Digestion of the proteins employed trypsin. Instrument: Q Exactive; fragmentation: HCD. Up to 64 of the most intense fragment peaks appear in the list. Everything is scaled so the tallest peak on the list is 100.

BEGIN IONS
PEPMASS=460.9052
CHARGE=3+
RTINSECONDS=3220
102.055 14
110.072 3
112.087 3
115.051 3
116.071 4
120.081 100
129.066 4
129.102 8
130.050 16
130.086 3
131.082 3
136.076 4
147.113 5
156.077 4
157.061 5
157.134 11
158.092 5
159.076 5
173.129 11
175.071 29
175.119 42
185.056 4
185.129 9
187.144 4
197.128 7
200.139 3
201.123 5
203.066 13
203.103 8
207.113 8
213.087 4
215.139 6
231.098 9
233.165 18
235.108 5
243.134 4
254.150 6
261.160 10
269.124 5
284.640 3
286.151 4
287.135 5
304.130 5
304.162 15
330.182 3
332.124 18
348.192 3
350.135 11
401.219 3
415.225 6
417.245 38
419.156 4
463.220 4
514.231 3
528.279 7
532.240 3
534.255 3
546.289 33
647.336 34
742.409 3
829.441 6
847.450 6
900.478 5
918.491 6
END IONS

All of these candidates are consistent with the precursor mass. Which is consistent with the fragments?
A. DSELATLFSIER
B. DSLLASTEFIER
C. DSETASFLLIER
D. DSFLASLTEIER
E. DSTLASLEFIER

(D)
The b and y ion matches total 4 for A, 4 for B, 4 for C, 11 for D and 4 for E.

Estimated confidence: almost certain
Identified fragments:
immonium E	102.055
immonium R-NH3	112.087
immonium F	120.081
int(AS-CO)	131.082
int(LA-CO)	157.134
y1-NH3	158.092
int(AS)	159.076
int(SL-CO)	173.129
a2	175.071
y1	175.119
b2-H2O	185.056
int(LA)	185.129
int(LT-CO)	187.144
int(LT-H2O)	197.128
int(SL)	201.123
b2	203.066
int(TE-CO)	203.103
int(SF-CO)	207.113
int(TE-H2O)	213.087
int(LT)	215.139
int(TE)	231.098
int(FL-CO)	233.165
int(SF)	235.108
int(EI)	243.134
int(FL)	261.160
y2-H2O	286.151
y2-NH3	287.135
y2	304.162
int(SFL-H2O)	330.182
b3-H2O	332.124
int(SFL)	348.192
b3	350.135
y7-H2O(2+)	415.225
y3	417.245
b4	463.220
y4-H2O	528.279
b5	534.255
y4	546.289
y5	647.336
y6-H2O	742.409
y7-H2O	829.441
y7	847.450
y8-H2O	900.478
y8	918.491